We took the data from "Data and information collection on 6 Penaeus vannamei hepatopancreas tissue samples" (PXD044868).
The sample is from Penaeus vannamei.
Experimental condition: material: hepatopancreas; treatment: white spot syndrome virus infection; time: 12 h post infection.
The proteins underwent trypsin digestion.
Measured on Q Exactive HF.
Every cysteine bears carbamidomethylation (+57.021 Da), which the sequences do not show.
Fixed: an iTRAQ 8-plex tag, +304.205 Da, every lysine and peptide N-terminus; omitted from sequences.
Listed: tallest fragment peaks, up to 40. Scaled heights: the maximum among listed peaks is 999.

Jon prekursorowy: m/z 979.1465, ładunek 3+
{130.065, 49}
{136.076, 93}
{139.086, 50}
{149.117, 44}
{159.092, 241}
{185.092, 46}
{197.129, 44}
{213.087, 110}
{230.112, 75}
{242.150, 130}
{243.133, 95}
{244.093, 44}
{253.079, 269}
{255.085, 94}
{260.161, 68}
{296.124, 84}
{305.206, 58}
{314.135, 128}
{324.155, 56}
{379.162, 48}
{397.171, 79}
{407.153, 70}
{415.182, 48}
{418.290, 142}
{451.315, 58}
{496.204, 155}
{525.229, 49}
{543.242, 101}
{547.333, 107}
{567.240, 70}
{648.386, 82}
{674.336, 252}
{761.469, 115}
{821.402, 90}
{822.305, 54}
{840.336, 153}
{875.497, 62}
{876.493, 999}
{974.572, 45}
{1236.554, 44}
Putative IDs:
  LETLDPPEGDAGTDWAAAFPDTTQL (confidence 0.90)
Monoisotopic mass: 2934.4078 Da
Precursor error: +3.4 ppm
Bond coverage: 8 of 24
Order not fixed by the main ion series: P6-A18, P20-T23, Q24-L25
Annotation:
- 159.09: Imm-W
- 185.09: int. DP-28
- 213.09: int. DP
- 230.11: int. TQ
- 242.15: y2-18
- 243.13: y2-17
- 244.09: int. GDA
- 260.16: y2
- 296.12: int. PDT-18
- 314.14: int. PDT
- 324.16: int. PPE
- 415.18: int. PDTT
- 418.29: b1
- 496.20: int. PPEGD
- 543.24: int. PDTTQ
- 547.33: b2
- 567.24: int. PPEGDA
- 648.39: b3
- 674.34: y6
- 761.47: b4
- 821.40: y7
- 876.49: b5